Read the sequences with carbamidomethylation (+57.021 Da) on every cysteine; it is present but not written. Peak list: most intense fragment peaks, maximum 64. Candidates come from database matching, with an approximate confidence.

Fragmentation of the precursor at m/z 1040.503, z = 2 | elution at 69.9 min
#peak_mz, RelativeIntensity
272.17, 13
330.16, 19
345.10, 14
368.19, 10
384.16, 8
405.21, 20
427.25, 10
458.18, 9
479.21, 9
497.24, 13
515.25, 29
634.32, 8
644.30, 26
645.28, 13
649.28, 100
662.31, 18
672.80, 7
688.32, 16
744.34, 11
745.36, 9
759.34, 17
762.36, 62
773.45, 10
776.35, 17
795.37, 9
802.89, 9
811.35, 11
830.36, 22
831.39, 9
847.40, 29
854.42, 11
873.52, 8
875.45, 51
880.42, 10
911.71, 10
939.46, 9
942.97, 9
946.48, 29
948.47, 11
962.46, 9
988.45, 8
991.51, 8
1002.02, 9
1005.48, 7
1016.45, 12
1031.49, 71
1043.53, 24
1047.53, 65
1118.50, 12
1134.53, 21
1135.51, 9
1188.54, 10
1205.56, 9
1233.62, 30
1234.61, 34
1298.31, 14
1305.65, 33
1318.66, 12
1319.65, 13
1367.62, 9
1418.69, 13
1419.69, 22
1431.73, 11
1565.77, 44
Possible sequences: {"ANSLEFNAWTALIDETER": "firm"}
Mods: none | Formula: C91H138N24O32 | Share of listed intensity explained: 64% | Backbone bonds with an ion: 10 of 17 | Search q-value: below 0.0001
Assigned peaks: 368.19 [b4-H2O], 405.21 [y3], 497.24 [b5-H2O], 515.25 [b5], 634.32 [a6], 644.30 [b6-H2O], 645.28 [b6-NH3], 649.28 [y5], 662.31 [b6], 744.34 [y6-H2O], 759.34 [b7-NH3], 762.36 [y6], 776.35 [b7], 830.36 [b8-NH3], 847.40 [b8], 875.45 [y7], 939.46 [y16-NH3 2+], 946.48 [y8], 1016.45 [b9-NH3], 1031.49 [p-H2O 2+], 1047.53 [y9], 1134.53 [b10], 1188.54 [b11-NH3], 1205.56 [b11], 1233.62 [y10], 1318.66 [b12], 1418.69 [y12], 1431.73 [b13], 1565.77 [y13]

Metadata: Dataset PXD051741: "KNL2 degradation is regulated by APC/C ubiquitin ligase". The sample material stems from Arabidopsis thaliana. Sample conditions: extract: IgG bead affinity purification, in-gel tryptic digest. The digesting enzyme was trypsin. Instrument | maXis.